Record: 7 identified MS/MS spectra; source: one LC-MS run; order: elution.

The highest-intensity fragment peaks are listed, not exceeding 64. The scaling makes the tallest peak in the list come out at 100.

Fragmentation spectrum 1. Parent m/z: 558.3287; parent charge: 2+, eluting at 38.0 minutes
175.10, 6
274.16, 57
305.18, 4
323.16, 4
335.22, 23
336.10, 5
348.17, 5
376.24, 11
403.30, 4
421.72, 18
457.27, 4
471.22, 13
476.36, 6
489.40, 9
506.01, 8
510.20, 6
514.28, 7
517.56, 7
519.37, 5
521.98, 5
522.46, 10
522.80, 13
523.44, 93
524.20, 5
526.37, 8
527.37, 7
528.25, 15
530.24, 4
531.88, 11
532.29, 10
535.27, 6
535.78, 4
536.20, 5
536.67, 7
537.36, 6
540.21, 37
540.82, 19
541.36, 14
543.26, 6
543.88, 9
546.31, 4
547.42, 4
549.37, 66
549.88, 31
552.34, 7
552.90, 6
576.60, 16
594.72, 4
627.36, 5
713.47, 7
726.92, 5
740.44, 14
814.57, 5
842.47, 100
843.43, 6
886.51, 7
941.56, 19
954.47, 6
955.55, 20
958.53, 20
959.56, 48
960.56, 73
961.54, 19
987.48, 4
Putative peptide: [TMTpro]-ALSHEVR
Estimated probability: 99%
Competing matches: none
Ions assigned:
y1 175.10
y2 274.16
b1 376.24
y3 403.30
b5²⁺ 421.72
b6²⁺ or b2-H2O 471.22
b2 489.40
y4 540.21
precursor-H2O²⁺ 549.37
y5 627.36
b4 713.47
y6 740.44
b5 842.47
b5+i 843.43
b6 941.56

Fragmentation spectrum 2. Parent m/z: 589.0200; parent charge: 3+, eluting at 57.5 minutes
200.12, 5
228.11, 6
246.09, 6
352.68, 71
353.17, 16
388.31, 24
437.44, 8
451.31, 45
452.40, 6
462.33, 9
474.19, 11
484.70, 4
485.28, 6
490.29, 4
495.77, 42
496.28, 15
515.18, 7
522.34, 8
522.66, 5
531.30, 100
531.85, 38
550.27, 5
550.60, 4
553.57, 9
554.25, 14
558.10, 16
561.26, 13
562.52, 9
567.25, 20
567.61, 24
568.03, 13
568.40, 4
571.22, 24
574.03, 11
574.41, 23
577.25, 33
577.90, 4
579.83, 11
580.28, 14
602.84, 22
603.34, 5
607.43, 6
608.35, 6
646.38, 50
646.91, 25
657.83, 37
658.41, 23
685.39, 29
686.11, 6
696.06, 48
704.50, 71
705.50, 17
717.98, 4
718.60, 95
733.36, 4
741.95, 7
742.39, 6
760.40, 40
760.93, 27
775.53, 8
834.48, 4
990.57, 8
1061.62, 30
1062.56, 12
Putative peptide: [TMTpro]-NGTGVTGVAPGVK[TMTpro]
Estimated probability: 99%
Competing matches: none
Ions assigned:
y4²⁺ 352.68
y5²⁺ 388.31
b7-H2O²⁺ 437.44
y1 451.31
y1+i 452.40
b8²⁺ 495.77
b9-H2O²⁺ 522.34
b9²⁺ 531.30
y2 550.27
b3 577.25
b10²⁺ 580.28
y3 607.43
b11²⁺ 608.35
b12²⁺ 657.83
y4 704.50
y4+i 705.50
b5 733.36
y5 775.53
b6 834.48
b8 990.57
b9 1061.62
b9+i 1062.56

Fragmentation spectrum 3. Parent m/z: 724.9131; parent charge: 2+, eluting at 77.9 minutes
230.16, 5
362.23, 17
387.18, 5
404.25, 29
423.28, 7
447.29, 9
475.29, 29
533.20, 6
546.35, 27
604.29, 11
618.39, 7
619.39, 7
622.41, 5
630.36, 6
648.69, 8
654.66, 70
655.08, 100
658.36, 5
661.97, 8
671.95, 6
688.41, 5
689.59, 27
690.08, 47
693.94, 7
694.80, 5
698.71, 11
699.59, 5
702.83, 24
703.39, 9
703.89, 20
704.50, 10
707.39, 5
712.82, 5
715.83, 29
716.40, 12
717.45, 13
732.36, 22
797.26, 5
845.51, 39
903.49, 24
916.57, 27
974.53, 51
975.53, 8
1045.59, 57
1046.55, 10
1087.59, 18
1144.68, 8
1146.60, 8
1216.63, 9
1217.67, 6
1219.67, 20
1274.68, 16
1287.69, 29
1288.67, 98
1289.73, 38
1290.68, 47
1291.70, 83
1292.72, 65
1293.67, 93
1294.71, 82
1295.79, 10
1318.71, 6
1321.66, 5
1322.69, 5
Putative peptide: [TMTpro]-GIAWLAETQR
Estimated probability: 99%
Competing matches: none
Ions assigned:
b1 362.23
y3-NH3 387.18
y3 404.25
a2 447.29
b2 475.29
y4 533.20
b3 546.35
y5 604.29
a4 704.50
precursor-H2O²⁺ 715.83
y6 717.45
b4 732.36
b5 845.51
y7 903.49
b6 916.57
y8 974.53
y8+i 975.53
b7 1045.59
b7+i 1046.55
y9 1087.59
b8 1146.60
b9 1274.68

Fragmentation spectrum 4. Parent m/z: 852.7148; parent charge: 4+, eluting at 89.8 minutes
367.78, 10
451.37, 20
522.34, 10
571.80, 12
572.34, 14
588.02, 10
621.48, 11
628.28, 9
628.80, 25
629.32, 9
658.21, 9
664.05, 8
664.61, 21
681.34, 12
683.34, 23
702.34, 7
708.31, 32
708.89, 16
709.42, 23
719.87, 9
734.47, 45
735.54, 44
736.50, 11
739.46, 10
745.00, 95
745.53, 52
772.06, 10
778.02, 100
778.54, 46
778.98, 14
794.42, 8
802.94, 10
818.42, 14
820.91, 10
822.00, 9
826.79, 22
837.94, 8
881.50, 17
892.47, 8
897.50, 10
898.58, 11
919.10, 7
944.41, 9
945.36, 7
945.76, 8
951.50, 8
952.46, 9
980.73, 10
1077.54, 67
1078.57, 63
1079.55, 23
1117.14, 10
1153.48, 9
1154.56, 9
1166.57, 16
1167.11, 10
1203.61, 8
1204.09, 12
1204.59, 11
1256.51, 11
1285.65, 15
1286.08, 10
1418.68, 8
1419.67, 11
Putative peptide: [TMTpro]-LLRPGGVVVIEHADTQGGQVPWIFTEER
Estimated probability: 90%
Competing matches: none
Ions assigned:
b14³⁺ 588.02
b15³⁺ 621.48
y5 681.34
b17³⁺ 683.34
b18³⁺ 702.34
b19³⁺ 745.00
b20³⁺ 778.02
y6 794.42
b6-NH3 or b14²⁺ 881.50
b6 898.58
y7 or b7-NH3 980.73
y8 1077.54
b20²⁺ 1166.57
y12 1418.68

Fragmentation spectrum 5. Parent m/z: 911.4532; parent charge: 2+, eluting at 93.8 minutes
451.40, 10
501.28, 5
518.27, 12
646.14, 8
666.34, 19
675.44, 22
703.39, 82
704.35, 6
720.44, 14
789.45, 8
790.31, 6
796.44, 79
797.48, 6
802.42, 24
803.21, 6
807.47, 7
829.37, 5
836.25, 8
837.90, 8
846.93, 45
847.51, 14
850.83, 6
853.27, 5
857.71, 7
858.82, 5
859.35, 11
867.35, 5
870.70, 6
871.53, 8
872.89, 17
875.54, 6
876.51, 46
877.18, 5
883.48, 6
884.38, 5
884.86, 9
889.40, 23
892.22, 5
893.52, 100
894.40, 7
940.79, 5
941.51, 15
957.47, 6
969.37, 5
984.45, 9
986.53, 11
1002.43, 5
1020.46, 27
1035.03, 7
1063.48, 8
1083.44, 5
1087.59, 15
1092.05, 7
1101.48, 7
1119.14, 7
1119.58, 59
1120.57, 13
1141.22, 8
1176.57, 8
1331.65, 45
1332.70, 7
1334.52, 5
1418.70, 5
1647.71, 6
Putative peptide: [Acetyl]-STPYPFTALVGQDDLR
Estimated probability: 99%
Competing matches: none
Ions assigned:
y4-NH3 501.28
y4 518.27
y12²⁺ 666.34
y6 703.39
y6+i 704.35
y14²⁺ 796.44
y7 802.42
b7 836.25
y15-H2O²⁺ 837.90
y15²⁺ 846.93
b8-H2O 889.40
y9 986.53
b9-H2O 1002.43
b9 1020.46
y10 1087.59
b10-H2O 1101.48
b10 1119.58
b10+i 1120.57
b11 1176.57
y12 1331.65
y12+i 1332.70
b15 1647.71

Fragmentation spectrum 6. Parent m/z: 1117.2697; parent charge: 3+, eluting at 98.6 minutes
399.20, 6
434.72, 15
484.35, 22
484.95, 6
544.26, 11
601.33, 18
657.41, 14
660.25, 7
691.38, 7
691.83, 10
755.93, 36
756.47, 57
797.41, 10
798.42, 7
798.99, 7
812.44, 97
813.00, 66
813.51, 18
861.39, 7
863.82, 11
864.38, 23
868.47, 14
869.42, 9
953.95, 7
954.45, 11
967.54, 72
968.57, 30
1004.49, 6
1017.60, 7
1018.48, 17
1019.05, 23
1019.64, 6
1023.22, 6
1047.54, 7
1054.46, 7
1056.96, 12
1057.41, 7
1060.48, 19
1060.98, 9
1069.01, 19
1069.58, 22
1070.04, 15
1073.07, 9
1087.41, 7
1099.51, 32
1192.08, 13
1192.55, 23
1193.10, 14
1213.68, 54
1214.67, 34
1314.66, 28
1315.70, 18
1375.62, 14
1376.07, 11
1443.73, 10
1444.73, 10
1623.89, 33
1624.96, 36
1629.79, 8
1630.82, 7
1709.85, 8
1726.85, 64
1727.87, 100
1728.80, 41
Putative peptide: [TMTpro]-AGQVHAVPFGLEIPWETPVTSIDGQQLR
Estimated probability: 99%
Competing matches: none
Ions assigned:
b6²⁺ 434.72
b7²⁺ 484.35
y4 544.26
y5 601.33
b4 660.25
b11²⁺ 691.83
b12²⁺ 755.93
b5 797.41
b13²⁺ or y7-NH3 812.44
b14²⁺ 861.39
y15²⁺ 864.38
b6 868.47
b6+i 869.42
b15²⁺ 954.45
b7 967.54
b7+i 968.57
y9 1017.60
b16²⁺ 1018.48
b8-NH3 1047.54
b17²⁺ 1069.01
y10-NH3 1099.51
y21²⁺ 1192.55
y11 1213.68
y11+i 1214.67
y12 1314.66
y12+i 1315.70
b23²⁺ 1375.62
y13 1443.73
y13+i 1444.73
b13 1623.89
b13+i 1624.96
y14 1629.79
y14+i 1630.82
y15-NH3 1709.85
y15 1726.85

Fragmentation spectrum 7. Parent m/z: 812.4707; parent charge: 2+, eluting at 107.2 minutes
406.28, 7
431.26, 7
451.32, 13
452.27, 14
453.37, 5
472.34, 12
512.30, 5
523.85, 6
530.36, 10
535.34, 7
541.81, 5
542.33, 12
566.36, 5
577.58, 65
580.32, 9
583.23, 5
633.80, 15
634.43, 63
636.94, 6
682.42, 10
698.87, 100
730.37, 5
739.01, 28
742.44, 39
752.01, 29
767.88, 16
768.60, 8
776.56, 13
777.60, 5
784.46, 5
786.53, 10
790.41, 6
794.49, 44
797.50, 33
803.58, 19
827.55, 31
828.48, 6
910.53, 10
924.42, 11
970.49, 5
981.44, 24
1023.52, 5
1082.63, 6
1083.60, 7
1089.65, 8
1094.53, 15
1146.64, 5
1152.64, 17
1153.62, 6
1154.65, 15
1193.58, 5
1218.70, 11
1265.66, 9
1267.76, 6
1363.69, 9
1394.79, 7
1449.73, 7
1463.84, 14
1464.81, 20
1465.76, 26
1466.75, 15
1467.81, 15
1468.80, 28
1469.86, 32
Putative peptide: [TMTpro]-TEFDLLELLAR
Estimated probability: 90%
Competing matches: none
Ions assigned:
b1 406.28
y4 472.34
b2 535.34
y5-H2O 583.23
b3 682.42
b4 797.50
precursor-H2O²⁺ 803.58
y7 827.55
y7+i 828.48
b5 910.53
b6 1023.52
y9 1089.65
b7 1152.64
b7+i 1153.62
y10 1218.70
b8 1265.66
b10 1449.73

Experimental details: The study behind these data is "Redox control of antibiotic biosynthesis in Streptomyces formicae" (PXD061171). The sample comes from Streptomyces formicae. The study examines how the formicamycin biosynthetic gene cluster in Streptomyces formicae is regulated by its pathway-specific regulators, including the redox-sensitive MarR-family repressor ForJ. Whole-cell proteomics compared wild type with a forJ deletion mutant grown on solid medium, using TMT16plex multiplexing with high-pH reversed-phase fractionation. Experimental condition: material: whole-cell biomass; medium: SFM agar; time: 5 days growth. Proteolysis: trypsin. MS instrument: Orbitrap Eclipse | fragmentation: CID. Fragment tolerance: 0.5 m/z.